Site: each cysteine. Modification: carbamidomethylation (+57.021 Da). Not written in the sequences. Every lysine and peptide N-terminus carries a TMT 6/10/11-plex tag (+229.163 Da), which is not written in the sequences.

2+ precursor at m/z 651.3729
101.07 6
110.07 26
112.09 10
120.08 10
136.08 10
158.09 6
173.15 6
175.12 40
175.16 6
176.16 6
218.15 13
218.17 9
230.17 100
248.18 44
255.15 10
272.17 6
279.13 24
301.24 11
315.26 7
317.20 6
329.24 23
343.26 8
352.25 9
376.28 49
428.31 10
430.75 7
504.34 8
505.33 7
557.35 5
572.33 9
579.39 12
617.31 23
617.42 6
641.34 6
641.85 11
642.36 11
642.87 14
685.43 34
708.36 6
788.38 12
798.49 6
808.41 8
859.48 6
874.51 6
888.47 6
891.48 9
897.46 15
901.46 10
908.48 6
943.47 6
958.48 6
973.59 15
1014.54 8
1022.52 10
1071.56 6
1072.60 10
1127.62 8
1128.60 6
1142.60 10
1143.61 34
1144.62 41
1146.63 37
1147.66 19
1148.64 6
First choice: SANN(+0.98)GNLLLR
Certainty: 0.95
Calculated monoisotopic mass: 1300.7302 Da
Bond coverage: 6 of 9
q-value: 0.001
Observed mass: 1300.731 Da
Order not shown by the fragments: A2-N4, G5-N6
Assigned peaks: y(1) at 175.12; y(6) at 685.43; b(1) at 317.20; b(4) at 617.31; b(6) at 788.38; b(7) at 901.46; b(8) at 1014.54; b(9) at 1127.62; y(1)-NH3 at 158.09; precursor-H2O(2+) at 642.36; precursor-NH3(2+) at 642.87; R-NH3 immonium at 112.09; tag ion at 230.17

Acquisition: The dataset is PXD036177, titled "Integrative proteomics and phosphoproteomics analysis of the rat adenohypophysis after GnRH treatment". Derived from Rattus norvegicus. Sample details: material: adenohypophysis; multiplexed conditions: negative control and GnRH (gonadorelin) treated. Digestion of the proteins employed trypsin. Fragmentation was carried out by HCD, with Q Exactive HF as the instrument.